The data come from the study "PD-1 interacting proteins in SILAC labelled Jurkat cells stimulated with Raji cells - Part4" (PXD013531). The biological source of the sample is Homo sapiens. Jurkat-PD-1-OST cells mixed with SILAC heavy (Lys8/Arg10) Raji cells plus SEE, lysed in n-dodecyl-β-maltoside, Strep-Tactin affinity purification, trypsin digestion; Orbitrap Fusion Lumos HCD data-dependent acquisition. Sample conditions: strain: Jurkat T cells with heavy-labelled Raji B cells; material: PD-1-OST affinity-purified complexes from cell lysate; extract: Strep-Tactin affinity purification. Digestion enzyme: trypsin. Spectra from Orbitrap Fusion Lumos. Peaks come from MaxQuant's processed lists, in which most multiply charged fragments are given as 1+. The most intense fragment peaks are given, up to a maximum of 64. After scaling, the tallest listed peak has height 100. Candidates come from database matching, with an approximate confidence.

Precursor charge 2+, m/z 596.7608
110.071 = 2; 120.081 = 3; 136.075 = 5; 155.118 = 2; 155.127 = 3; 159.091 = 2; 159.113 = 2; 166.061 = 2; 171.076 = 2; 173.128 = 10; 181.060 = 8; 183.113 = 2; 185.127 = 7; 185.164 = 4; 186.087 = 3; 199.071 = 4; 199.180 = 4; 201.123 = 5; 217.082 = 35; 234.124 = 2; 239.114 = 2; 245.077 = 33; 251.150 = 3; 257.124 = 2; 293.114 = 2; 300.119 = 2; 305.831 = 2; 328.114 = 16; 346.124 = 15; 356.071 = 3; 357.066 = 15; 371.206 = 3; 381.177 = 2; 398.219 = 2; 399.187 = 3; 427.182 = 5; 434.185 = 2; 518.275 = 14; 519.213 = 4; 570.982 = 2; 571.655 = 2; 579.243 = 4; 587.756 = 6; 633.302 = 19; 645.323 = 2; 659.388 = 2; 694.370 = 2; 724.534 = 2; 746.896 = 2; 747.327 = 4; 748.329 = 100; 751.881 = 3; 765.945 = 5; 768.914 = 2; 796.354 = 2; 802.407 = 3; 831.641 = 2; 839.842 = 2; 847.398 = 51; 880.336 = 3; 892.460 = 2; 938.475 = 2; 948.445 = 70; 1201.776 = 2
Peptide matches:
1. DETVDDFWR(+10.01) | 0.99
Calculated monoisotopic mass: 1191.5072 Da
Precursor error: -0.1 ppm
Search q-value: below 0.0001
From protein: Receptor-type tyrosine-protein phosphatase C (PTPRC, P08575)
Precursor neutral mass: 1191.507 Da
Peak identities: 120.081 immonium F, 159.091 immonium W, 173.128 internal TV-CO, 183.113 internal TV-H2O, 185.127 y(1), 201.123 internal TV, 217.082 a(2), 245.077 b(2), 328.114 b(3)-H2O, 346.124 b(3), 371.206 y(2), 427.182 b(4)-H2O, 518.275 y(3), 587.756 prec-H2O++, 633.302 y(4), 748.329 y(5), 847.398 y(6), 948.445 y(7)